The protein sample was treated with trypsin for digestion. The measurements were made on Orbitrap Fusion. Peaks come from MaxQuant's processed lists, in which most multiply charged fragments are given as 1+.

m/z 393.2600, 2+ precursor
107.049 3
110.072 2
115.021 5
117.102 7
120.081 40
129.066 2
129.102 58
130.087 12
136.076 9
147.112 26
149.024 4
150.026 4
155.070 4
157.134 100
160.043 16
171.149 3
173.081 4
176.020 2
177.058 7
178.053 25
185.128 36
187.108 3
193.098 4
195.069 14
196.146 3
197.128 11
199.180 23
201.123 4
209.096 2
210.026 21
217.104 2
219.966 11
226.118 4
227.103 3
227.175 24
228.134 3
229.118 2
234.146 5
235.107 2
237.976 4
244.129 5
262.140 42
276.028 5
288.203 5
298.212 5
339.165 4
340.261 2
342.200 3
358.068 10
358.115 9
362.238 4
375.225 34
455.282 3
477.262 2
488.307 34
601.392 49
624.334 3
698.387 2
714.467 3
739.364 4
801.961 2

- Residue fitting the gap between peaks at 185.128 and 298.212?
  gap=113.084; residue=leucine or isoleucine (L/I); residue mass=113.084

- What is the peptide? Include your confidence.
  ALLLLDK
Confidence: very high, 98%

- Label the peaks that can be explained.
  129.102 -> y1-H2O | 130.087 -> y1-NH3 | 147.112 -> y1 | 157.134 -> a2 | 185.128 -> b2 | 199.180 -> int. LL-CO | 201.123 -> int. LD-CO | 227.175 -> int. LL | 229.118 -> int. LD | 244.129 -> y2-H2O | 262.140 -> y2 | 298.212 -> b3 | 340.261 -> int. LLL | 342.200 -> int. LLD | 375.225 -> y3 | 488.307 -> y4 | 601.392 -> y5

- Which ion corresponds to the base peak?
  That peak, m/z 157.134, is a2: the first 2 residues (AL), charge 1+, minus CO.

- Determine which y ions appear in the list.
  y1, y2, y3, y4 and y5.